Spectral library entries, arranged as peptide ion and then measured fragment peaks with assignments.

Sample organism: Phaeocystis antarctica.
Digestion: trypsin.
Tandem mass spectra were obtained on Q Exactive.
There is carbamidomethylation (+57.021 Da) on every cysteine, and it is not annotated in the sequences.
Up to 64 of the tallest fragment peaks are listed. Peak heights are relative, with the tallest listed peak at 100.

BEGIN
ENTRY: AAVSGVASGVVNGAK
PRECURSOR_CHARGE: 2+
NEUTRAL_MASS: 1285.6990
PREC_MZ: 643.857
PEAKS
101.071 : 18
102.055 : 22
110.071 : 35
115.087 : 26 <a2>
120.081 : 72
129.102 : 100 <y1-H2O>
130.086 : 17 <y1-NH3>
133.043 : 17
136.075 : 35
141.065 : 17
141.102 : 14
143.081 : 31 <b2>
143.118 : 12
147.112 : 36 <y1>
157.097 : 27
157.133 : 30
158.092 : 35
159.076 : 16
169.096 : 17
171.112 : 15
175.087 : 20
175.118 : 50
183.149 : 14
185.092 : 14
185.128 : 30
185.164 : 14
186.087 : 28
187.107 : 14
197.128 : 19
199.180 : 18
201.086 : 14
201.122 : 13 <y2-NH3>
215.138 : 16
219.148 : 19
226.118 : 15 <internal VSG-H2O>
228.133 : 15 <internal GVA>
240.133 : 14
242.149 : 17 <b3>
243.132 : 20
244.129 : 19 <internal VSG>
247.143 : 15
269.123 : 14
275.171 : 14 <y3>
288.201 : 32
299.170 : 25
311.171 : 15 <b4-H2O>
386.202 : 19 <b5>
389.214 : 12 <y4>
488.281 : 13 <y5>
543.285 : 24
656.368 : 16
731.404 : 30 <y8>
760.356 : 19
763.365 : 14
771.397 : 13
785.408 : 12 <y9-NH3>
802.438 : 51 <y9>
859.419 : 18
958.519 : 12
988.470 : 24
989.457 : 12
997.496 : 13
1045.558 : 35 <y12>
1061.462 : 12
END
Match probability: 0.99

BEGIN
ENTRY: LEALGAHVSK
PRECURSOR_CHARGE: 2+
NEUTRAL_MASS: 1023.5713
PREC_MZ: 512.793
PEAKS
72.078 : 2
72.081 : 33 <Imm-V>
74.061 : 11
84.045 : 11 <Imm-E-H2O>
84.081 : 32 <Imm-K-NH3>
86.097 : 100 <Imm-L/I>
87.056 : 2
91.054 : 2
92.006 : 3
101.071 : 8
102.055 : 14 <Imm-E>
110.071 : 35 <Imm-H>
112.087 : 2
115.086 : 3
116.070 : 2
120.080 : 9
127.087 : 2
129.102 : 42 <y1-H2O>
130.086 : 11 <y1-NH3>
131.081 : 2
136.065 : 2
136.075 : 37
138.055 : 2
143.081 : 2
143.117 : 5
145.097 : 2
147.113 : 15 <y1>
155.081 : 3
157.097 : 2
157.133 : 10 <internal AL-CO>
169.097 : 2
169.133 : 3
173.091 : 3 <internal EA-CO>
173.128 : 13
175.119 : 14
178.053 : 2
185.091 : 2
185.128 : 3 <internal AL>
195.088 : 3
201.087 : 2 <internal EA>
201.124 : 4
207.112 : 2
209.140 : 2 <internal HV-CO>
215.138 : 38 <a2>
215.158 : 2
234.144 : 6 <y2>
237.133 : 6 <internal HV>
243.133 : 36 <b2>
262.139 : 2
266.124 : 7 <internal GAH>
314.170 : 12 <b3>
365.192 : 3 <internal GAHV>
422.255 : 2
447.244 : 3 <y9-H2O²⁺>
450.242 : 5
452.223 : 2
470.270 : 2 <y4>
549.315 : 3
598.331 : 14 <y6>
599.322 : 2
678.349 : 2
711.412 : 5 <y7>
782.453 : 19 <y8>
911.486 : 2 <y9>
END
Match probability: 0.99

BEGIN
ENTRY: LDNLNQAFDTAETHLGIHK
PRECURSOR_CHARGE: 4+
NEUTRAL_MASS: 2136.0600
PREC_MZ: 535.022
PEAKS
147.112 : 18 <y1>
157.133 : 7
159.091 : 19
169.133 : 36
171.112 : 4
173.092 : 7
173.128 : 4
175.119 : 34
183.112 : 6
183.149 : 13
185.165 : 4
187.144 : 20
191.118 : 5
197.128 : 16
199.180 : 5
200.139 : 6
201.124 : 21 <a2>
207.112 : 4
211.144 : 6
213.160 : 4
215.139 : 20
219.149 : 4
228.134 : 6
229.118 : 7 <b2>
230.077 : 4
233.165 : 4
235.105 : 5
245.129 : 4
263.103 : 5
266.160 : 7 <y2-H2O>
284.170 : 11 <y2>
343.161 : 17 <b3>
361.198 : 7
387.199 : 4
393.262 : 4
397.896 : 7
454.274 : 5 <y4>
456.244 : 5 <b4>
538.259 : 4
547.310 : 4
553.799 : 5 <y10²⁺>
559.355 : 12
567.358 : 6 <y5>
570.289 : 5 <b5>
587.294 : 16
588.310 : 6
595.839 : 73
596.341 : 100
603.316 : 5
611.317 : 4 <y11²⁺>
645.874 : 12
693.897 : 41
694.402 : 55
700.367 : 4
735.373 : 6
745.896 : 4
760.409 : 4
805.475 : 11 <y7>
859.493 : 5
921.465 : 5
935.518 : 4
973.439 : 5
1016.532 : 5
1190.673 : 5
END
Match probability: 0.99